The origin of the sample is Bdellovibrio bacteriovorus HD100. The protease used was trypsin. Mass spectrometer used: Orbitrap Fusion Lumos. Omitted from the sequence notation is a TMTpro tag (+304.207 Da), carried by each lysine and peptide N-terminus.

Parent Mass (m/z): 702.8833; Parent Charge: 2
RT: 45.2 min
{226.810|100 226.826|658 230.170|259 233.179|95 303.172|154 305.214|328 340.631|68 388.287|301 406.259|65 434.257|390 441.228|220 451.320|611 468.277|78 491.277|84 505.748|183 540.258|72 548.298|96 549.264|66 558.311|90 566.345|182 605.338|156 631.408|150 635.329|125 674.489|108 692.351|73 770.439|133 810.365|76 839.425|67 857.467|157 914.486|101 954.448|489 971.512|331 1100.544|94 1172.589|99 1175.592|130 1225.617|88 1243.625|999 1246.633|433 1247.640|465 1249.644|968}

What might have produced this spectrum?
EGGSGFDK - 0.99

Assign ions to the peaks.
305.214 [tag ion], 406.259 [a1], 434.257 [b1], 451.320 [y1], 491.277 [b2], 548.298 [b3], 566.345 [y2], 635.329 [b4], 692.351 [b5], 770.439 [y4], 839.425 [b6], 857.467 [y5], 914.486 [y6], 954.448 [b7], 971.512 [y7]